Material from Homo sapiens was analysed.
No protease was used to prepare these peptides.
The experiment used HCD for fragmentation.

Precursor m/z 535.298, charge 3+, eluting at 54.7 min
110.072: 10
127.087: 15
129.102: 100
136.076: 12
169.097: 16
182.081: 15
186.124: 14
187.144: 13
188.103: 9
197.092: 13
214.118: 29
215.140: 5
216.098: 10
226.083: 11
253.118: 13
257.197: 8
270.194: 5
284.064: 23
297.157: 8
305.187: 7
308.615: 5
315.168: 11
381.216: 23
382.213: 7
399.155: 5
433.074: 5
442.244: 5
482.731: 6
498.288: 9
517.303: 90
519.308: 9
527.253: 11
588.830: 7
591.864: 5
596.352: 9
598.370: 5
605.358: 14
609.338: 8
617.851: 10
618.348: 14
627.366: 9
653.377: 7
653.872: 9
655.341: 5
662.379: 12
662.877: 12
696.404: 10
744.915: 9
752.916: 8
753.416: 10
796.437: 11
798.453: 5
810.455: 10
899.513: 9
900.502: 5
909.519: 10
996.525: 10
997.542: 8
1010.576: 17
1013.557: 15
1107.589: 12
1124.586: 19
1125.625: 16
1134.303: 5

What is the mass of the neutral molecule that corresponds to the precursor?
The neutral mass is 1602.872 Da, from (m/z − 1.00728) × 3.

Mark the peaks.
Y immonium at 136.076; y1 at 182.081; a2 at 186.124; b2-NH3 at 197.092; b2 at 214.118; y2 at 253.118; b3-H2O at 297.157; b3 at 315.168; y3 at 381.216; y10++ at 588.830; y13++ at 752.916; y13++ M+1 at 753.416; b8 at 909.519

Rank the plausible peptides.
VNTLIRPDGEKKAY (0.99)

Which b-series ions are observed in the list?
b2, b3 and b8.